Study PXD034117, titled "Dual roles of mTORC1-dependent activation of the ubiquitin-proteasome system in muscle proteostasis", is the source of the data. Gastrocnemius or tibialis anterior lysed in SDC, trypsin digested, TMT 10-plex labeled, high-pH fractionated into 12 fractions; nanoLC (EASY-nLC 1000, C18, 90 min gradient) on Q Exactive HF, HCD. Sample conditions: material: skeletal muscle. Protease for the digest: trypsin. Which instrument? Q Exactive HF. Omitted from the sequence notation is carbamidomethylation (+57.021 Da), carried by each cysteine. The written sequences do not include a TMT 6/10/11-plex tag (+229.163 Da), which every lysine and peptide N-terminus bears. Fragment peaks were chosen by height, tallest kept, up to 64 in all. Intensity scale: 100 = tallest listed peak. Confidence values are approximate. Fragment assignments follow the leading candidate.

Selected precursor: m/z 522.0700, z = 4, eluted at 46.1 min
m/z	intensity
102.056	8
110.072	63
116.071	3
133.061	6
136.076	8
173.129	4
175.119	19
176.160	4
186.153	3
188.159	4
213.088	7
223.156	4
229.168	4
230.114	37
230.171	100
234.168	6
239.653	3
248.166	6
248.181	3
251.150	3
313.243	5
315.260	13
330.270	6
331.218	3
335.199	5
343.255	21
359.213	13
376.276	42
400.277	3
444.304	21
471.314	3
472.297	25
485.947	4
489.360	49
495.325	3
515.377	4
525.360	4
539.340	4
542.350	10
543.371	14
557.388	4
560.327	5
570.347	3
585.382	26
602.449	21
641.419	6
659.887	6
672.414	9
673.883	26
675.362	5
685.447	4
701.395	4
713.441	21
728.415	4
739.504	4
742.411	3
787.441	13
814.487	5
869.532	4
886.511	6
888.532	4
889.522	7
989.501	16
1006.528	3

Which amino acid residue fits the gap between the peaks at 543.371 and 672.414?
For a gap of 129.043, the match is glutamate (E), with residue mass 129.043.

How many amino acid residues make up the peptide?
Its length is 12 residues.

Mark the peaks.
| m/z | ion |
|---|---|
| 102.056 | imm. E |
| 110.072 | imm. H |
| 223.156 | internal HL-CO |
| 230.171 | tag ion |
| 251.150 | internal HL |
| 315.260 | a1+ |
| 343.255 | b1+ |
| 376.276 | y1+ |
| 444.304 | b2+ |
| 489.360 | y2+ |
| 495.325 | internal KH |
| 515.377 | a3+ |
| 525.360 | b3-H2O+ |
| 543.371 | b3+ |
| 560.327 | internal SDK |
| 602.449 | y3+ |
| 672.414 | b4+ |
| 673.883 | b8++ |
| 739.504 | y4+ |
| 742.411 | b9++ |
| 787.441 | b5+ |
| 989.501 | b7+ |

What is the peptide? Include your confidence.
- ITVEDSDKHLLK (prob. 99%)

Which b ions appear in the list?
b1, b2, b3, b4, b5, b7, b8 and b9.